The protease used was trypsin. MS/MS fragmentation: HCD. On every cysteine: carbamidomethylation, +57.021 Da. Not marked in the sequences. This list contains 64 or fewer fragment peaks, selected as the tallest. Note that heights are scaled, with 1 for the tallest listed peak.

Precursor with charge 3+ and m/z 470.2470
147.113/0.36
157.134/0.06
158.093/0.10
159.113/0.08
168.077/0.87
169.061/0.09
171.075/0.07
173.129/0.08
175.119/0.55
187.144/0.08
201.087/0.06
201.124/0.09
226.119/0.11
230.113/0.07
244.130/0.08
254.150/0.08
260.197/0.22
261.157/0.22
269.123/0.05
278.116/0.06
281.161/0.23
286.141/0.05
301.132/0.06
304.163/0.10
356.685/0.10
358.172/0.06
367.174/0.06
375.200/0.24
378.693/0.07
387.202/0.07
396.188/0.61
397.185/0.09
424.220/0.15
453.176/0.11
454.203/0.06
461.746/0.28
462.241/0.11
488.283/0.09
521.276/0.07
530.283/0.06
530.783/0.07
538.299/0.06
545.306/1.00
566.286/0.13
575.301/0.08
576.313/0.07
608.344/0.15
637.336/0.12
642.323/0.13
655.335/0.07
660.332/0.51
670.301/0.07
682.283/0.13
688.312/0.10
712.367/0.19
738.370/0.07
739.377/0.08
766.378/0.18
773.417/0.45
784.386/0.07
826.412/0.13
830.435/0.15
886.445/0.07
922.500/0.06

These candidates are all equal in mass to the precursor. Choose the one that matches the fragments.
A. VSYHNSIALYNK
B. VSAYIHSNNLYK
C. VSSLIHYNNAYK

Choice A, VSYHNSIALYNK. Count the b and y ions that match: 8 for A, 3 for B and 2 for C.

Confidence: 0.99
Fragment ions: y1 = 147.113 | a2 = 159.113 | y2-17 = 244.130 | y2 = 261.157 | y3 = 424.220 | y9-18(2+) = 521.276 | y9(2+) = 530.283 | y9(2+) M+1 = 530.783 | y5 = 608.344 | y11(2+) = 655.335 | b6-18 = 670.301 | b6 = 688.312 | y8 = 922.500